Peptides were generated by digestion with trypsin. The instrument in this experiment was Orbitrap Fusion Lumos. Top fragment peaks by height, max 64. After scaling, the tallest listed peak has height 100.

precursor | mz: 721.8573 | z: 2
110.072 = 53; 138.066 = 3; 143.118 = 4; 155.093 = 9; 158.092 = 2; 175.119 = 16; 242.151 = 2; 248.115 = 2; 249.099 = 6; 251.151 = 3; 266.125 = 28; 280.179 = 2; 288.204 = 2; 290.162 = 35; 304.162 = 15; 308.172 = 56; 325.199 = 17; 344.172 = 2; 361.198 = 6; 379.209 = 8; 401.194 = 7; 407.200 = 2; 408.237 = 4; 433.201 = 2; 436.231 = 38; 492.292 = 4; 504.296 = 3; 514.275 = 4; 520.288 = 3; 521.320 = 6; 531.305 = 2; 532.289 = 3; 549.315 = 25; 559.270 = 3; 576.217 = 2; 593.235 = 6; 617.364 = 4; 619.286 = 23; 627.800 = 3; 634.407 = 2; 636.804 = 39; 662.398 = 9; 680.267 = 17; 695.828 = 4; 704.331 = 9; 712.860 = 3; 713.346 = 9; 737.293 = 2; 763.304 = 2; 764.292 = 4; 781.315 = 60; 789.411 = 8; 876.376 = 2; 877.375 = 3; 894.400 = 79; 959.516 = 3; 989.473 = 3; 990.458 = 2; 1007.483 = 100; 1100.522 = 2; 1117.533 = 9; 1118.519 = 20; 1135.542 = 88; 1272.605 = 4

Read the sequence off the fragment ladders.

Neutral precursor mass: 1441.700 Da, from m/z 721.8573 at charge 2+.

Series: y; read from: C-terminus; start: water plus a proton (19.018):
y1 175.119: +156.101 = R
y2 304.162: +129.043 = E
y3 433.201: +129.039 = E
y4 593.235: +160.034 = C(+57.02)
y5 680.267: +87.032 = S
y6 781.315: +101.048 = T
y7 894.400: +113.085 = L/I
y8 1007.483: +113.083 = L/I
y9 1135.542: +128.059 = Q
y10 1272.605: +137.063 = H
Subtract the last y ion from the whole peptide (MH+): 170.10 = a gap, perhaps A + V, or G + L/I

From a start of one proton (1.007), the b ions read from the N-terminal end:
b? 308.172: +307.165 = an unresolved gap
b? 436.231: +128.059 = Q
b? 549.315: +113.084 = L/I
b? 662.398: +113.083 = L/I

Together the steps give [gap 170.10]HQLLTSC[Carbamidomethyl]EER, with each open stretch written as its mass. Leu and Ile weigh the same, so both are written L.

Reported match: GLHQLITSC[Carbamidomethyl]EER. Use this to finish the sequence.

GL weighs 170.106, for the gap of 170.10.
Whole peptide: calculated 1441.698 Da, measured 1441.700.

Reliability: very strong
Assignments:
y1+ 175.119
y2+ 304.162
y3+ 433.201
y4+ 593.235
y5+ 680.267
y6+ 781.315
y7+ 894.400
y8+ 1007.483
y9+ 1135.542
y10+ 1272.605
y10++ 636.804
b3+ 308.172
b4+ 436.231
b5+ 549.315
b6+ 662.398
y1-NH3+ 158.092
y6-H2O+ 763.304
y6-NH3+ 764.292
y7-NH3+ 877.375
y8-H2O+ 989.473
y8-NH3+ 990.458
y9-H2O+ 1117.533
y9-NH3+ 1118.519
y9-H2O++ 559.270
y10-H2O++ 627.800
b3-H2O+ 290.162
b5-H2O+ 531.305
b5-NH3+ 532.289
a2+ 143.118
a3+ 280.179
a4+ 408.237
a5+ 521.320
a6+ 634.407
precursor-NH3++ 713.346
int(QL) 242.151
int(LH) 251.151
int(HQ) 266.125
int(LHQ) 379.209
int(LHQL) 492.292
imm H 110.072